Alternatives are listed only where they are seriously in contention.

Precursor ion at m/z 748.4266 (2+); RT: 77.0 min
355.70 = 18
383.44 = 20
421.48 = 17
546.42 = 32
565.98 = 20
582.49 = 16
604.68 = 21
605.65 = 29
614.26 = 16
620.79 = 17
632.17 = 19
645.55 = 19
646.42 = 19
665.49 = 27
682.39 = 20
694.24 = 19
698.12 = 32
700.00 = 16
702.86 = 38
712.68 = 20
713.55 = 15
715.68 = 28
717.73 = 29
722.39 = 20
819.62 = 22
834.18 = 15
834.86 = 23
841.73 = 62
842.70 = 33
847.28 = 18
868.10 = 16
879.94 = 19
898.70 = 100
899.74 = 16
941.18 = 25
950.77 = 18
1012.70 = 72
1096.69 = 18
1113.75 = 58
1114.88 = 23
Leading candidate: VGLLTNGPVVAQEAK
Probability correct: 99%
Chemical formula: C66H114N18O21 | Monoisotopic mass: 1494.8406 Da | Matched intensity: 47% | Backbone bonds with an ion: 7 of 14
Ions assigned:
383.44: b4+
421.48: y8++
546.42: y5+
614.26: y12++
645.55: y6+
841.73: y8+
842.70: y8+ M+1
898.70: y9+
899.74: y9+ M+1
950.77: b10+
1012.70: y10+
1096.69: y11-NH3+
1113.75: y11+
1114.88: y11+ M+1

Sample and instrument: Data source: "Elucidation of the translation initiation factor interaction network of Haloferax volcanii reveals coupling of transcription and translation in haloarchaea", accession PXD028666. Organism: Haloferax volcanii. Conditions of this sample: material: cytoplasmic extract, nickel affinity eluate; extract: His6-tag co-affinity isolation, tryptic digest. The digest was prepared with trypsin. Acquisition: CID on LTQ Orbitrap Velos. The fragment scans are low resolution (about ±0.5 m/z).